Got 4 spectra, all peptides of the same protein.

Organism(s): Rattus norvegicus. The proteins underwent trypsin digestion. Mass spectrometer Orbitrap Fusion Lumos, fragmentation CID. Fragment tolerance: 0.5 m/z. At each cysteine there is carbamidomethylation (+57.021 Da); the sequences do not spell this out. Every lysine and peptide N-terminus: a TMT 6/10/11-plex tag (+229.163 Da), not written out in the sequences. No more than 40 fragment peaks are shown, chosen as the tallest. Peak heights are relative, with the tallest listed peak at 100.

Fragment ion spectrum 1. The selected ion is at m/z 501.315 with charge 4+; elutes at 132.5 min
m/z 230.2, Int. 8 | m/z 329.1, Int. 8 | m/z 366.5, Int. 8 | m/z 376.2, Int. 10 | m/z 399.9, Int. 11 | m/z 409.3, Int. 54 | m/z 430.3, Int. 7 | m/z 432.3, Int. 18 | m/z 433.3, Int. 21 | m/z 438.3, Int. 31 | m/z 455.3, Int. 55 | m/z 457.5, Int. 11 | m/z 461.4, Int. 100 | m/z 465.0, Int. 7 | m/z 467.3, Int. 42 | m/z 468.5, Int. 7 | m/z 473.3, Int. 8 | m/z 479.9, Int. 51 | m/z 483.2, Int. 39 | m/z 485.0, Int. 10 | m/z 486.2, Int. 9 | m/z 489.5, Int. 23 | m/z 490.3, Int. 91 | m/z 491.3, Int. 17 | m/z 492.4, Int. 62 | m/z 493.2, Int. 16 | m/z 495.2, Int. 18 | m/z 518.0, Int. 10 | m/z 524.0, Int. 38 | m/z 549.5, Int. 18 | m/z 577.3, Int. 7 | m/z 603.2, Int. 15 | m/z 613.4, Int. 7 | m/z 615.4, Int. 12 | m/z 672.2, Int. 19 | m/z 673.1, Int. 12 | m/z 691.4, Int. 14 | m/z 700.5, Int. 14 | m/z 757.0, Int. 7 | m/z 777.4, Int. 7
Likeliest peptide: IFHKIQSSLGGK (prob. 99%)
Marked peaks: 376.2 is y1 | 409.3 is b6^3+ | 433.3 is y2 | 438.3 is b7^3+ | 467.3 is b8^3+ | 490.3 is y3 or b2 | 524.0 is b10^3+ | 549.5 is b5^2+ | 603.2 is y4 | 613.4 is b6^2+ | 691.4 is b8-H2O^2+ | 700.5 is b8^2+ | 777.4 is y6

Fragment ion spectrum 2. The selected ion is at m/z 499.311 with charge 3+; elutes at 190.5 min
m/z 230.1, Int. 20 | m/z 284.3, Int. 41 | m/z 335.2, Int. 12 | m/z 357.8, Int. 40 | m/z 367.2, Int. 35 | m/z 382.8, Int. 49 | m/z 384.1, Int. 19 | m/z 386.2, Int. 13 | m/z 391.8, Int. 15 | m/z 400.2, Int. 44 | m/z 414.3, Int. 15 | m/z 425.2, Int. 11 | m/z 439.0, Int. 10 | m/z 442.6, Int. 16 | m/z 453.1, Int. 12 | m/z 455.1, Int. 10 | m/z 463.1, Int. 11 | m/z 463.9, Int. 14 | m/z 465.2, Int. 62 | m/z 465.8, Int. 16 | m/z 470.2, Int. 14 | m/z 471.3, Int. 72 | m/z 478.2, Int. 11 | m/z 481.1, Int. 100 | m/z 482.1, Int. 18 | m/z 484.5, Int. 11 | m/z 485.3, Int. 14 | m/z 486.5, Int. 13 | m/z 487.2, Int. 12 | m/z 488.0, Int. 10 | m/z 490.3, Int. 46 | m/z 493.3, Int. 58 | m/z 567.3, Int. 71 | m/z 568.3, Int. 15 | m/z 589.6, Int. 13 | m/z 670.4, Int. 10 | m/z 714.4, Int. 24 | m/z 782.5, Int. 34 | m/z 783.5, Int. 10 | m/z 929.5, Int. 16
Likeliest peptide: LQPTIFPVVPR (prob. 99%)
Marked peaks: 284.3 is y5^2+ | 357.8 is y6^2+ | 382.8 is b5-H2O^2+ | 391.8 is b5^2+ | 414.3 is y7^2+ | 465.2 is b6^2+ or y8^2+ | 470.2 is y4 | 471.3 is b2 | 493.3 is prec-H2O^3+ | 567.3 is y5 | 714.4 is y6 | 782.5 is b5 | 783.5 is b5 isotope | 929.5 is b6

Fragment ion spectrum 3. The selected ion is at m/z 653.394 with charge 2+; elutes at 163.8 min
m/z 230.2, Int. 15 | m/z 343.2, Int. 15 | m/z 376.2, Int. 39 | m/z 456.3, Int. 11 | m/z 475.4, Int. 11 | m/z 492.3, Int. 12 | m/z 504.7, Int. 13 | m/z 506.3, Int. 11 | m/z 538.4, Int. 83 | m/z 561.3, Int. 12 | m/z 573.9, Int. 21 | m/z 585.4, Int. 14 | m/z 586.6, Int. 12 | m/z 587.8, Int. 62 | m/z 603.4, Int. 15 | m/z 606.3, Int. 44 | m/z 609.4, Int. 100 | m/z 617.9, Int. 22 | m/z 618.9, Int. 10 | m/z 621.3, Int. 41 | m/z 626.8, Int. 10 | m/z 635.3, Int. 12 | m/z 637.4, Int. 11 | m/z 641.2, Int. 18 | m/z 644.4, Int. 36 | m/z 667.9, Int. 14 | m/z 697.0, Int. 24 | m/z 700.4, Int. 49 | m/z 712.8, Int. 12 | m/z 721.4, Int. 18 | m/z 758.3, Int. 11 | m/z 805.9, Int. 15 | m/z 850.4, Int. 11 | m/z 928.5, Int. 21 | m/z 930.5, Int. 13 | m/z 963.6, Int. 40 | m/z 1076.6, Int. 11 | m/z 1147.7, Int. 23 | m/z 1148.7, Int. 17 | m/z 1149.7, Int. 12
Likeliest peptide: ILEDMVK (prob. 99%)
Marked peaks: 343.2 is b1 | 376.2 is y1 | 456.3 is b2 | 475.4 is y2 | 585.4 is b3 | 606.3 is y3 | 644.4 is prec-H2O^2+ | 700.4 is b4 | 721.4 is y4 | 850.4 is y5 | 930.5 is b6 | 963.6 is y6

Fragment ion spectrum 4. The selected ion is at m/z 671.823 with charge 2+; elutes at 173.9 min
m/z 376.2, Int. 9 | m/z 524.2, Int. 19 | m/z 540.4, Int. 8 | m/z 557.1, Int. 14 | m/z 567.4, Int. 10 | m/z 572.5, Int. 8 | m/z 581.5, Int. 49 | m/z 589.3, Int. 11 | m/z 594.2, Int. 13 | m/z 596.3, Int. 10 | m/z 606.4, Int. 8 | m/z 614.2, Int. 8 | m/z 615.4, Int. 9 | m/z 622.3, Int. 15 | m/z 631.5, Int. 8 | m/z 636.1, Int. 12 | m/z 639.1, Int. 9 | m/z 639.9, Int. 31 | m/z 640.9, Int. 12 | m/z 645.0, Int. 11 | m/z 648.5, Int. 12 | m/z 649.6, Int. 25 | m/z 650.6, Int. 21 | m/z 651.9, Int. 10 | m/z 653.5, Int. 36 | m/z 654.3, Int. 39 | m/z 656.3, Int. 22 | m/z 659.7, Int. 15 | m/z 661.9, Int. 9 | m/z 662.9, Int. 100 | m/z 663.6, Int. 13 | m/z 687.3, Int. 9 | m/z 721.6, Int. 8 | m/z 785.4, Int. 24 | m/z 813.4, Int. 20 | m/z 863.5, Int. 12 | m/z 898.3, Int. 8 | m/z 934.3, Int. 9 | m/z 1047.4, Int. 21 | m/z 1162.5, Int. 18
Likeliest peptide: LVDVEDM(+15.99)NY (prob. 98%)
Marked peaks: 557.1 is b3 | 656.3 is b4 | 662.9 is prec-H2O^2+ | 687.3 is y5 | 785.4 is b5 | 1047.4 is b7

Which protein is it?
Long-chain-fatty-acid--CoA ligase 1 (Acsl1, P18163).

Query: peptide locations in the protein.
LQPTIFPVVPR (359-369), IFHKIQSSLGGK (417-428), LVDVEDMNY (492-500), ILEDMVK (635-641).

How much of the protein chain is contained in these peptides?
39 of 699 residues, which is 6%.